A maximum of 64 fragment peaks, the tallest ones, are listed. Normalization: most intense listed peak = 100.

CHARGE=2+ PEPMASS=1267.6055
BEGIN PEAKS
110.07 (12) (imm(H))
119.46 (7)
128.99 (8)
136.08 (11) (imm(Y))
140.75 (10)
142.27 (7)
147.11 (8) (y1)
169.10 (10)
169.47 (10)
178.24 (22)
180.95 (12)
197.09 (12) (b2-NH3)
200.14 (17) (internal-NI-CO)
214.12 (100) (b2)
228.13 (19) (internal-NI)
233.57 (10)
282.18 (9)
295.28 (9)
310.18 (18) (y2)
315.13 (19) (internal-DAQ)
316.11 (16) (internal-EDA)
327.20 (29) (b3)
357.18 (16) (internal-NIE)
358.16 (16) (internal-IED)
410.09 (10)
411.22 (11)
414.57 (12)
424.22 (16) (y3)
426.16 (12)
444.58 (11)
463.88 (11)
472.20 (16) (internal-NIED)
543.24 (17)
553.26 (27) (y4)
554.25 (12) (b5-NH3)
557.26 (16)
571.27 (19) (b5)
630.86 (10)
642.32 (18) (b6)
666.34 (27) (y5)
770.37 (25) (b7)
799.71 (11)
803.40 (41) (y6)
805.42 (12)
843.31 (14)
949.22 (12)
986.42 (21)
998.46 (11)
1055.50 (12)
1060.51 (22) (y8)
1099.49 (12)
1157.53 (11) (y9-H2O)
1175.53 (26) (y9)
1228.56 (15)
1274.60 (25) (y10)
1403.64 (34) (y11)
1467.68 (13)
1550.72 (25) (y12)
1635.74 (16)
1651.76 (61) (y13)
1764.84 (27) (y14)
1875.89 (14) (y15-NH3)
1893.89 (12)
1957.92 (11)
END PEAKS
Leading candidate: VNIEDAQITFEVDEQHIENYK (prob. 99%)
Modified residues: none
Chemical formula: C111H168N28O40
Calculated monoisotopic mass: 2533.1973 Da
Error: -0.3 ppm
Source protein: Large ribosomal subunit protein uL6 (rplF, A0A2A6EDS4)
Order not shown by the fragments: V1-N2, E4-D5, E14-Q15

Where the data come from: Sample origin: Prevotella intermedia ATCC 25611 = DSM 20706. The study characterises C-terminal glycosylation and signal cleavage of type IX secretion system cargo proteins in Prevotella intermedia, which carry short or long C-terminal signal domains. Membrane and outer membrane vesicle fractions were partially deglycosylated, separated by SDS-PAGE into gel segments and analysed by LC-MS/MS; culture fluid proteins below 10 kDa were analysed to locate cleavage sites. The sample: strain: ATCC 25611; medium: brain-heart infusion and tryptic soy broth with hemin, vitamin K and cysteine; time: 24 h growth. Protease used: trypsin. Instrument of acquisition: Orbitrap Fusion Lumos.